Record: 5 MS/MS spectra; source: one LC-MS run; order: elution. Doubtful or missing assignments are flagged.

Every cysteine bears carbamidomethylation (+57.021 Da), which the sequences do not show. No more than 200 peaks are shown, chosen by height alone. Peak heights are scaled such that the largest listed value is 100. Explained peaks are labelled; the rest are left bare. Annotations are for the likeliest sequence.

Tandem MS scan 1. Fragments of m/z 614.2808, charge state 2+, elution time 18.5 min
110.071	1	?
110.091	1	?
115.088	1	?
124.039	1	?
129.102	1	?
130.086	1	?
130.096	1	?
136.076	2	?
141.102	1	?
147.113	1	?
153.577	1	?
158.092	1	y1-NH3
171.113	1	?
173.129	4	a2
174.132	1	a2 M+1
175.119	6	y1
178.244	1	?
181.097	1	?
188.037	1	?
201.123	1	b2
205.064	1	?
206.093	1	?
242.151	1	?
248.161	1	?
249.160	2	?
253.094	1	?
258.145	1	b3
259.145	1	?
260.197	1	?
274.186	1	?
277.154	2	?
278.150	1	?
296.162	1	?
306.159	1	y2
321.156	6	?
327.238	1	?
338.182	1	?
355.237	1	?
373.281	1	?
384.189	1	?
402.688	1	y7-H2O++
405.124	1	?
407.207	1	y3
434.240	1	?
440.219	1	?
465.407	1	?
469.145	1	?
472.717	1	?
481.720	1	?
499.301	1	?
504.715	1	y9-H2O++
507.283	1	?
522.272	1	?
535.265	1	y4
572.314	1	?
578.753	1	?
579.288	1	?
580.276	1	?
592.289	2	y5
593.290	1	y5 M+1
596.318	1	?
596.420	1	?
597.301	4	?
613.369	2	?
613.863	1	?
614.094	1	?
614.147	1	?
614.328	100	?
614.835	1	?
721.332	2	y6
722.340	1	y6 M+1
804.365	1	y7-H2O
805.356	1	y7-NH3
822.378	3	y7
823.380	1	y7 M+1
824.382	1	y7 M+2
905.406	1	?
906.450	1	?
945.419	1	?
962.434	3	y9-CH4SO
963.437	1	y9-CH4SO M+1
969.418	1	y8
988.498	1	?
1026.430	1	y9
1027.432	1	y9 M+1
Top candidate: SLGM[Oxidation]TEGQTMR as its M+1 isotope
Confidence: 99%
Could also be: none found
Chemical formula: C47H83N15O19S2
Matched intensity: 19%
Neutral mass: 1226.547 Da (M+1 peak)
Order taken from the database: S1-L2

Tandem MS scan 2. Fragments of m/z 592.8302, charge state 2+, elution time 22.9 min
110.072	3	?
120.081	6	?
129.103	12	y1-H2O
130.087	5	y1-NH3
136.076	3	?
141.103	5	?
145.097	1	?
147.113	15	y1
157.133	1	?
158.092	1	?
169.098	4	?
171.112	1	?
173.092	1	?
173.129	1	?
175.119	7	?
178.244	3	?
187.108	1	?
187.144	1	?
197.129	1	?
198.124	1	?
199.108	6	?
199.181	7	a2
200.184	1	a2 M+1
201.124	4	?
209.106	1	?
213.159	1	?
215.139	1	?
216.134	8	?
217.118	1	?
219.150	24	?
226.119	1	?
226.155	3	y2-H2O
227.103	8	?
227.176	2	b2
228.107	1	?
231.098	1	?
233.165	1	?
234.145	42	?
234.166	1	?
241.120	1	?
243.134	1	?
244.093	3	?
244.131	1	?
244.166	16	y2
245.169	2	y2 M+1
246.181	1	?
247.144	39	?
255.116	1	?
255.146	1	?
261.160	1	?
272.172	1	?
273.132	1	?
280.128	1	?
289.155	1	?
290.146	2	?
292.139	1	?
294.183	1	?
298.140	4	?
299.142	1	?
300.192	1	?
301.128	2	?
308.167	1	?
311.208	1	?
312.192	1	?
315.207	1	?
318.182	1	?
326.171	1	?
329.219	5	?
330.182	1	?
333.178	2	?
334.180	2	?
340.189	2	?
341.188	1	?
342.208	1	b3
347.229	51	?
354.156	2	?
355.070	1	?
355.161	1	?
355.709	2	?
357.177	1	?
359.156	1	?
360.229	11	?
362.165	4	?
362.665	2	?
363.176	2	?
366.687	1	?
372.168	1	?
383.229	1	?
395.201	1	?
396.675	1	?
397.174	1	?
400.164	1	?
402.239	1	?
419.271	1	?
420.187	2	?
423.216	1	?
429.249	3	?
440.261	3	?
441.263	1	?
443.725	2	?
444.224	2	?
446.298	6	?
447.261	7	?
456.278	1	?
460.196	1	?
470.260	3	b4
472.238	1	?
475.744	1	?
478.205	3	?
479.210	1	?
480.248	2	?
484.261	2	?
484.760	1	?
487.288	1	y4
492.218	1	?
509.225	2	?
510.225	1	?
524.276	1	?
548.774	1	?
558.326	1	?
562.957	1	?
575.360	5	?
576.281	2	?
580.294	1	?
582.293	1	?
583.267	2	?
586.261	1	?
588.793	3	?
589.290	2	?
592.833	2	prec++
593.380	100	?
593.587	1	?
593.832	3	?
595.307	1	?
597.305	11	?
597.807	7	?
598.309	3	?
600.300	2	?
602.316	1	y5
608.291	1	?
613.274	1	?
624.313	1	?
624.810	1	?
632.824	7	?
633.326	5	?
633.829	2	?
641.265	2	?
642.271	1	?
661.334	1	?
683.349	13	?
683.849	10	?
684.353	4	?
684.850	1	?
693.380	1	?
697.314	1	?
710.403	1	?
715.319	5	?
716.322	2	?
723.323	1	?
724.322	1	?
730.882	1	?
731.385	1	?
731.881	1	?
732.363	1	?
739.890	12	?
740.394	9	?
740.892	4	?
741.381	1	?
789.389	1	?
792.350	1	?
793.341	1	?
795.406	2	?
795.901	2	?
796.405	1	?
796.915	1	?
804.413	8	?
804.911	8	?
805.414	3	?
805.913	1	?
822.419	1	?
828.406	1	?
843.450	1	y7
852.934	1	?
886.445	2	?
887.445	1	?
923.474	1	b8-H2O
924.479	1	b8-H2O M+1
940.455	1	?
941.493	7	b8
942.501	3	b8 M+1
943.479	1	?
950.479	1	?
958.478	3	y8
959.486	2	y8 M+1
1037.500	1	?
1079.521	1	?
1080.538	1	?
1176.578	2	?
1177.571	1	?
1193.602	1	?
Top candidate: LIDQLN[Deamidated]KDPK
Confidence: 75%
Could also be: none of these [25%]
Neutral mass: 1183.646 Da

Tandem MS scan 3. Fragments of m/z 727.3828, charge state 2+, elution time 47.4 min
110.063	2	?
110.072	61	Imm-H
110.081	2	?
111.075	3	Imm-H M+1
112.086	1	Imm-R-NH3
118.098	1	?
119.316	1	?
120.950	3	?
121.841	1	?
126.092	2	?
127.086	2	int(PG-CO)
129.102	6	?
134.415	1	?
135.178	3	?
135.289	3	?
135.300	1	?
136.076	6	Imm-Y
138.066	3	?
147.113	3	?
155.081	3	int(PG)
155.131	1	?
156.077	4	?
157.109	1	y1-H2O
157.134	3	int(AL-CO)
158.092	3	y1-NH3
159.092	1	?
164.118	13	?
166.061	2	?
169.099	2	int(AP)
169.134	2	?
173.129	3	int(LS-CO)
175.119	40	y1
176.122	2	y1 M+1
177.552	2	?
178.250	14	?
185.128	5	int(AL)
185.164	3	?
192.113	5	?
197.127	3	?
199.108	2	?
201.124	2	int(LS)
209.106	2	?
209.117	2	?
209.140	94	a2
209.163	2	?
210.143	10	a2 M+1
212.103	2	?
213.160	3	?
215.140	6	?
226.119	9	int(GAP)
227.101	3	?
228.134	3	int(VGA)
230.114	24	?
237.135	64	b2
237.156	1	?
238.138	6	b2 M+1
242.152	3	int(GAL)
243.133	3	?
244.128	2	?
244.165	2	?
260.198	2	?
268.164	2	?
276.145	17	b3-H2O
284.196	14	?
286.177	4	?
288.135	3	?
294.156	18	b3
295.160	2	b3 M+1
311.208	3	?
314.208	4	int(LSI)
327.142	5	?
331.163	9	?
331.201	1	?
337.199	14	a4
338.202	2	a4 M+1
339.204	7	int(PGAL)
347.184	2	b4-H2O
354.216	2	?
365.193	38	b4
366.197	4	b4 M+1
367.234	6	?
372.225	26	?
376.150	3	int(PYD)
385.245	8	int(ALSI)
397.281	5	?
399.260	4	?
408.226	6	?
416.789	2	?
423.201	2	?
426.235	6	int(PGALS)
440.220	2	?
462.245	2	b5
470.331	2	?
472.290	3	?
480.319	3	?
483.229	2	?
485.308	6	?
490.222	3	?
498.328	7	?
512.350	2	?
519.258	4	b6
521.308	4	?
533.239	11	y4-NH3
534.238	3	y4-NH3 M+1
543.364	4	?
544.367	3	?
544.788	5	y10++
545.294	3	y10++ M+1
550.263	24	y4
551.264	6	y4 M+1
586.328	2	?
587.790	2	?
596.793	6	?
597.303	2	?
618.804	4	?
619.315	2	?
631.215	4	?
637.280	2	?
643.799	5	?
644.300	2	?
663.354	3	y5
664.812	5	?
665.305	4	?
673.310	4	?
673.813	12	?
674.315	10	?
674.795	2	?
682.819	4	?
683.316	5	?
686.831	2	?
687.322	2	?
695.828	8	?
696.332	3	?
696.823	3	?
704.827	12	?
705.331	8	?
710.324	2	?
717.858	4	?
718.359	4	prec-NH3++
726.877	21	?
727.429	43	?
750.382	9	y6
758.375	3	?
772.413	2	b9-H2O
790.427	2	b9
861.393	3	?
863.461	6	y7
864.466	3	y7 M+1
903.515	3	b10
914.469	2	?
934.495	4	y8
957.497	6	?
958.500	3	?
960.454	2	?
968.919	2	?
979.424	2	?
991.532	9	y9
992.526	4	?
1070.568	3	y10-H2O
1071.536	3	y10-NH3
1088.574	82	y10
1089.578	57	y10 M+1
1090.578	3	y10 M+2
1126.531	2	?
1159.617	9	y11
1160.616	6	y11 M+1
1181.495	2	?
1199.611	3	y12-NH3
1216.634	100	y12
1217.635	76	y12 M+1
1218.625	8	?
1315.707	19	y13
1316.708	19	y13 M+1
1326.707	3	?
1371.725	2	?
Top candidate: HVGAPGALSIPYDR as its M+1 isotope
Confidence: 99%
Could also be: none found
Chemical formula: C65H101N19O19
Matched intensity: 65%
Neutral mass: 1452.751 Da (M+1 peak)
Order taken from the database: P11-D13

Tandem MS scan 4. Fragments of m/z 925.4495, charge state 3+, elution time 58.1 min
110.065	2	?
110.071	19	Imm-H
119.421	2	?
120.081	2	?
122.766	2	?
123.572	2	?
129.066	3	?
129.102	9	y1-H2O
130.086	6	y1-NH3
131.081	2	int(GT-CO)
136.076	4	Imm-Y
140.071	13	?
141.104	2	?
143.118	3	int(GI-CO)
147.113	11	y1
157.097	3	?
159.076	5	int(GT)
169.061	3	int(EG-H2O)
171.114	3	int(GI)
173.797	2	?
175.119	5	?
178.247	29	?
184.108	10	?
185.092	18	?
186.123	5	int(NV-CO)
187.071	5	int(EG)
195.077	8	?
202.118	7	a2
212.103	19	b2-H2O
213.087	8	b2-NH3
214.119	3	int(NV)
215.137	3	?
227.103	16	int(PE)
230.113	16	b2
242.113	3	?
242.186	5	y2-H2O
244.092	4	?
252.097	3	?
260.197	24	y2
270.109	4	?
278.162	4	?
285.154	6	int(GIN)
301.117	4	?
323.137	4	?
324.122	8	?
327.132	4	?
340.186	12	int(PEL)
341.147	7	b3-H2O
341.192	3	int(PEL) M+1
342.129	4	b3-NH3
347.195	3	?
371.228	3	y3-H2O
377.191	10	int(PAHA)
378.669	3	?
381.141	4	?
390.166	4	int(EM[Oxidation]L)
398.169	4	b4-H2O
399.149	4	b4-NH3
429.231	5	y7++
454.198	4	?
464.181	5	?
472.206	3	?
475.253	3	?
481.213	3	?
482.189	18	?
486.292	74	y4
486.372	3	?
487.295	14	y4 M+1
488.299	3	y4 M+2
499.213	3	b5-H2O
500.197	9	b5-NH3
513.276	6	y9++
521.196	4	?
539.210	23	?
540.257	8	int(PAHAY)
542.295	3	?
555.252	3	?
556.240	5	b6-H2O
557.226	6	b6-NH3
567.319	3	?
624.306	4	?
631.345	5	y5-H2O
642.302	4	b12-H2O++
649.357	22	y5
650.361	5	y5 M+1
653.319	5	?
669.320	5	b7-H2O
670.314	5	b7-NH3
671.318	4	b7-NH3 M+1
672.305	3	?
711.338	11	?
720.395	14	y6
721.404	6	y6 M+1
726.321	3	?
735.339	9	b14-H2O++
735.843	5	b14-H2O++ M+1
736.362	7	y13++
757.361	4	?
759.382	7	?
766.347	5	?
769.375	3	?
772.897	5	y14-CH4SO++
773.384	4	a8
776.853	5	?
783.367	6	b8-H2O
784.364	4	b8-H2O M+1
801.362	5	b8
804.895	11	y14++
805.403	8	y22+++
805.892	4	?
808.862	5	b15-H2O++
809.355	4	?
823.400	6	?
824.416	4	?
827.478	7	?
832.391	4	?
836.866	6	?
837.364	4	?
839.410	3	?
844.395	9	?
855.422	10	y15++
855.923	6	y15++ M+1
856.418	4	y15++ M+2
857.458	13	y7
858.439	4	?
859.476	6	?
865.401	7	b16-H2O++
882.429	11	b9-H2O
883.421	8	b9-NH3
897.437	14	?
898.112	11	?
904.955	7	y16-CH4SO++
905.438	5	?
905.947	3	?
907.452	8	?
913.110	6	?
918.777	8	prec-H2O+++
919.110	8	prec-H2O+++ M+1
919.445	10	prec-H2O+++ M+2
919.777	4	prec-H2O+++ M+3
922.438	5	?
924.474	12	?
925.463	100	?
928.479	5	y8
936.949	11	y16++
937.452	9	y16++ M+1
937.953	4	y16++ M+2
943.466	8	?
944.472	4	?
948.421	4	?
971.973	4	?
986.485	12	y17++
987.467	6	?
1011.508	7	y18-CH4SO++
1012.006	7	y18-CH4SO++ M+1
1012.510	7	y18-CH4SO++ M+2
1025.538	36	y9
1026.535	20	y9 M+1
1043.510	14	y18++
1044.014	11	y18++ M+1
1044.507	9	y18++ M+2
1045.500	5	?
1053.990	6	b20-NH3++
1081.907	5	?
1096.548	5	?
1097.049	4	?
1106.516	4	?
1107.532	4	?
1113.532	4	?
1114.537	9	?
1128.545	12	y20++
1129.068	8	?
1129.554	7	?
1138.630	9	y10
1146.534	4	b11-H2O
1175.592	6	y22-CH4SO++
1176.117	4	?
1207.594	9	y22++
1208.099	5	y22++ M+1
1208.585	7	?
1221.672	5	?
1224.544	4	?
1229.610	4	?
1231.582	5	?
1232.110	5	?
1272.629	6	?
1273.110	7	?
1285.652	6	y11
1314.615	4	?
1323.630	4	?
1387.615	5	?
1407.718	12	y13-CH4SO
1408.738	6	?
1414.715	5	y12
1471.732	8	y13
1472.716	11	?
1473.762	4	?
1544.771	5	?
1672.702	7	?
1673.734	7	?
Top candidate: QTEGTGINVYTHGEM[Oxidation]LPAHAYPELK as its M+2 isotope
Confidence: 99%
Could also be: none found
Chemical formula: C122H186N32O40S
Matched intensity: 55%
Neutral mass: 2773.327 Da (M+2 peak)
Order taken from the database: Q1-T2, G4-T5, G6-I7, P22-E23

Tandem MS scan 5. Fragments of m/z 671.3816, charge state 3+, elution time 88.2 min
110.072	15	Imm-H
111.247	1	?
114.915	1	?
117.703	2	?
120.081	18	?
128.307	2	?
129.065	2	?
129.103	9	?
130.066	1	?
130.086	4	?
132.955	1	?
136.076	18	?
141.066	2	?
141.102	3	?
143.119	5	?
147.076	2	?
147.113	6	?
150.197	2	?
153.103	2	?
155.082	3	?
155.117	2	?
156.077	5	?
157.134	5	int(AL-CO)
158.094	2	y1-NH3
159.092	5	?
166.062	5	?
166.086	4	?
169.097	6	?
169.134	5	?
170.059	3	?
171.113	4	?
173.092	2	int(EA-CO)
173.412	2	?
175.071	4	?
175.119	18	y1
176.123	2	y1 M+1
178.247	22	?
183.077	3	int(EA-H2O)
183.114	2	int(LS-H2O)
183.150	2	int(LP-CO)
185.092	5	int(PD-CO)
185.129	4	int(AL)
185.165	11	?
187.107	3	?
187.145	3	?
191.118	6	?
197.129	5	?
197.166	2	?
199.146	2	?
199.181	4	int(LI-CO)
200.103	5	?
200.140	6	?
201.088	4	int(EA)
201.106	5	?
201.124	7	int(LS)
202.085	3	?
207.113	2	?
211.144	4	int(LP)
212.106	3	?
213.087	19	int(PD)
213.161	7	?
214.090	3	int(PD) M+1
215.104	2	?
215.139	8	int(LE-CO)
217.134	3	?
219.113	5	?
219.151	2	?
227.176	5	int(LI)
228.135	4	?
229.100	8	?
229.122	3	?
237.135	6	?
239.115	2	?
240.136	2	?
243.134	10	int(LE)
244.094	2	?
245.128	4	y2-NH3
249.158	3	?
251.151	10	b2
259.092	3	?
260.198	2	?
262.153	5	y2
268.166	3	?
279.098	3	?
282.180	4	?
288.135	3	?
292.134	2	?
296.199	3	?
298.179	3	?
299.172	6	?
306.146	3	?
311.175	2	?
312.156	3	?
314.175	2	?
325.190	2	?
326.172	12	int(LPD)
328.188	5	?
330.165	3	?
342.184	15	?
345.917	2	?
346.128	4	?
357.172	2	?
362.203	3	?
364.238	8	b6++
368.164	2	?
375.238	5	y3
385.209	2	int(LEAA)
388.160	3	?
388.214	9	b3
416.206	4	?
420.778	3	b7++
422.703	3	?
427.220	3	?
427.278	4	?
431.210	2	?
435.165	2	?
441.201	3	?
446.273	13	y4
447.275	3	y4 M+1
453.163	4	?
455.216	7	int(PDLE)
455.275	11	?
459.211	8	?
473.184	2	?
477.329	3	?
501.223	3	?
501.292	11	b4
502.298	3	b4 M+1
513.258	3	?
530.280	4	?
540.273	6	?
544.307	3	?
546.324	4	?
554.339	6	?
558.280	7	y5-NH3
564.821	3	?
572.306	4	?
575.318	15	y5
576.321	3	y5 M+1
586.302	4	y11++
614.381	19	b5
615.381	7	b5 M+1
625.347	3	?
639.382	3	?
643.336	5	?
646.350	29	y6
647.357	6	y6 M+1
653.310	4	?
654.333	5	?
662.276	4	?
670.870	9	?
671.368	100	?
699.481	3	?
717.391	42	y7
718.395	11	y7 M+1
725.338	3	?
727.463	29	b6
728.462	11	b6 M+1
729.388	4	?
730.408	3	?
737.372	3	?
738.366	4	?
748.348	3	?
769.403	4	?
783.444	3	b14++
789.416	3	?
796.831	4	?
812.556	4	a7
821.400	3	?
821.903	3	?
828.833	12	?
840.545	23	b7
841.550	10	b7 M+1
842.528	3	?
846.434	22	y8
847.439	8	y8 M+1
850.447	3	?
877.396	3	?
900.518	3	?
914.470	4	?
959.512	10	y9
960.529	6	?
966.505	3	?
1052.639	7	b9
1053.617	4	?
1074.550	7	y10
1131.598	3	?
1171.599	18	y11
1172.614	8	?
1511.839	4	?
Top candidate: IHHLILLPDLEAAEALSR as its M+1 isotope
Confidence: 99%
Could also be: none found
Chemical formula: C91H151N25O26
Matched intensity: 44%
Neutral mass: 2011.123 Da (M+1 peak)
Order taken from the database: I1-H2

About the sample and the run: Sample source (organism): Moorella thermoacetica ATCC 39073. Recorded for this sample: strain: ATCC 39073. Proteins were digested with trypsin. Acquisition: HCD on Orbitrap Fusion Lumos.